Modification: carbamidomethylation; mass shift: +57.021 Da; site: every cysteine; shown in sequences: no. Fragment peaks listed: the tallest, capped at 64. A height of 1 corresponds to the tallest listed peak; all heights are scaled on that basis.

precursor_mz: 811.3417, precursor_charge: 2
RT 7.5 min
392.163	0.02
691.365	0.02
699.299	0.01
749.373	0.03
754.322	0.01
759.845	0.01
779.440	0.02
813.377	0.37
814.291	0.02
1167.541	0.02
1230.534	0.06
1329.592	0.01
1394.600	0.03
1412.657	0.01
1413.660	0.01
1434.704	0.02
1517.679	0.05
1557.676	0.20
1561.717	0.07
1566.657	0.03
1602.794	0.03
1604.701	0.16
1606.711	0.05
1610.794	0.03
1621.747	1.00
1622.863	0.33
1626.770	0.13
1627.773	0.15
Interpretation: NNYPYM(ox)HQYM(ox)TK
Estimated confidence: uncertain, 60%
Other possibilities: none
Precursor neutral mass: 1620.669 Da
Peaks accounted for: y9 = 1230.53, b3 = 392.16, y11²⁺ = 754.32, y10-CH4SO = 1329.59

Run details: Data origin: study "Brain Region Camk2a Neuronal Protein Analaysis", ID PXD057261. Species: Mus musculus. Experimental condition: extract: BONCAT-labelled protein enrichment (DBCO beads). Digestion enzyme: trypsin. The peptides were measured on timsTOF Pro.